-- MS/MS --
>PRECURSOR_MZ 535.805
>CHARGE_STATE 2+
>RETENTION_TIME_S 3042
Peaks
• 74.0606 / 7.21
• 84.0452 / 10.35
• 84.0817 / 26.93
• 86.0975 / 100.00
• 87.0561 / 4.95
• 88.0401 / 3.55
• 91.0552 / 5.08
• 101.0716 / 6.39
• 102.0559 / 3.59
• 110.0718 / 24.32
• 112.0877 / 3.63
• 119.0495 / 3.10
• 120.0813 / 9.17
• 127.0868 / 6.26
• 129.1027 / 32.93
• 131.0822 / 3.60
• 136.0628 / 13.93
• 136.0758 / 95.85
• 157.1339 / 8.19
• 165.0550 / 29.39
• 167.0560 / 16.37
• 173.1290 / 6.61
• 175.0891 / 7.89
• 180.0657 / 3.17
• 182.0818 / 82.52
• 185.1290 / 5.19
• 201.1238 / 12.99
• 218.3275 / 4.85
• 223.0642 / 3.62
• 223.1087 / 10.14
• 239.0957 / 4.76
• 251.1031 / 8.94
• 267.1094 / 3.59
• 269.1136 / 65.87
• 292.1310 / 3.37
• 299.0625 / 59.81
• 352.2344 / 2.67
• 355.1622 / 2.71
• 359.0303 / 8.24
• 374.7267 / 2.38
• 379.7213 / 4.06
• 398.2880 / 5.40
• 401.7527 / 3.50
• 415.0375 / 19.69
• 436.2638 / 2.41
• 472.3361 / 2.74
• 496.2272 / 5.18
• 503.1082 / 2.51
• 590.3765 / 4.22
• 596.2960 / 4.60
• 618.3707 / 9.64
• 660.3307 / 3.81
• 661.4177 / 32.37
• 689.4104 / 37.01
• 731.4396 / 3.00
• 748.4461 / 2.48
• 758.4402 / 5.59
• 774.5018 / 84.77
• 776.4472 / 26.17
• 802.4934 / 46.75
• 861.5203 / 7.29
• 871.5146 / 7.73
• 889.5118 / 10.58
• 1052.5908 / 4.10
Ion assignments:
182.0818	y1 +Y
269.1136	y2 +S
398.2880	b3 +RIK
618.3707	b5 +GY
689.4104	b6 +A
802.4934	b7 +L
401.7527	b7++
251.1031	y2-H2O
871.5146	b8-H2O
436.2638	b8-H2O++
590.3765	a5
661.4177	a6
774.5018	a7
157.1339	internal AL-CO
173.1290	internal LS-CO
185.1290	internal AL
201.1238	internal LS
292.1310	internal GYA
84.0817	K-NH3 immonium
86.0975	L/I immonium
112.0877	R-NH3 immonium
136.0758	Y immonium
Candidate sequences:
1. RIKGYALSY	very high, 99%
PTMs: none | Elemental formula: C50H79N13O13 | Calculated mass: 1069.5920 Da | Cleavages seen: 5 of 8 | Source protein: SH2 domain-containing protein 4A (SH2D4A, Q9H788) | Taxon: Homo sapiens | Order not fixed by the main ion series: R1-K3, G4-Y5

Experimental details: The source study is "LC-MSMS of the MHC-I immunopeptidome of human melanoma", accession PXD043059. organism=Homo sapiens. The study maps the MHC class I immunopeptidome of human melanoma to identify tumor antigens for immunotherapy. HLA class I-bound peptides were immunopurified and sequenced by LC-MS/MS, and the peptides were identified against sample-specific databases built from RNA-sequencing. The deposited runs come from several melanoma samples (cell lines or tumor tissues), each injected once or twice, with no treatment groups. The spectra come from peptides that were not subjected to protease digestion. Note that the instrument was orbitrap.